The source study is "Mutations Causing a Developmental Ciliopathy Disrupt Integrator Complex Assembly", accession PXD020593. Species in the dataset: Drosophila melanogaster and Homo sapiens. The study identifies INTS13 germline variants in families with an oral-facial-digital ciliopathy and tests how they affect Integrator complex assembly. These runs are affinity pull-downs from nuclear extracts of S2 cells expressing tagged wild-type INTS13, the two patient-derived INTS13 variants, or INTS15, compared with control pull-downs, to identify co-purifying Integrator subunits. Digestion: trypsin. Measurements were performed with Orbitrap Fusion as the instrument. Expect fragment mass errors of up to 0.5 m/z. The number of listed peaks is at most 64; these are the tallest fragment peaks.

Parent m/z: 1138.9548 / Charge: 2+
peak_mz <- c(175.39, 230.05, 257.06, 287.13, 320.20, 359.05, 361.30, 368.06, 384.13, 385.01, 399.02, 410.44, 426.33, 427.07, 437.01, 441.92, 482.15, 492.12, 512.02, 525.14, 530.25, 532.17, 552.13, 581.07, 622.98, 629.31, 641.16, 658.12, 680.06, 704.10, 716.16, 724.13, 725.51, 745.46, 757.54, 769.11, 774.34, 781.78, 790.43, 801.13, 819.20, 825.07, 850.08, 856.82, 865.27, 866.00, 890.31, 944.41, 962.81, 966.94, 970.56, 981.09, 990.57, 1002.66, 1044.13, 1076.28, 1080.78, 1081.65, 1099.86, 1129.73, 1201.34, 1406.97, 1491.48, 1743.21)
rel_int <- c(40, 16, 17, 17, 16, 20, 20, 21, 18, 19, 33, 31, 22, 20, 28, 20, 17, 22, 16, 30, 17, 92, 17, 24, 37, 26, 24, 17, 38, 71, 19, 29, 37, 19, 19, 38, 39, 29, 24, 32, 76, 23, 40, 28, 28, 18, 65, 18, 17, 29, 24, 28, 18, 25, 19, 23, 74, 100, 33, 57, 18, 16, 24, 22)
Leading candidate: AANNTADGAAGDGDWADGN[+0.9840]GNADR
Assignment confidence: 0.85
Mods: deamidation on N19; Calculated monoisotopic mass: 2275.8962 Da; Precursor mass error: -0.5 ppm; Explained intensity: 33%; Backbone bonds with an ion: 10 of 23; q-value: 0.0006; Protein match: Protein lingerer (lig, Q86S05); Residues: 141-164; Organism: Drosophila melanogaster; Measured neutral mass: 2275.895 Da
Peak annotations:
* 257.06 = b3
* 361.30 = y3
* 525.14 = b6-H2O
* 532.17 = y5
* 629.31 = y6-H2O
* 641.16 = b7-NH3
* 658.12 = b7
* 704.10 = y7
* 769.11 = b9-NH3
* 781.78 = y16++
* 819.20 = y8
* 890.31 = y9
* 1076.28 = y10
* 1129.73 = precursor-H2O++
* 1201.34 = b14
* 1491.48 = y15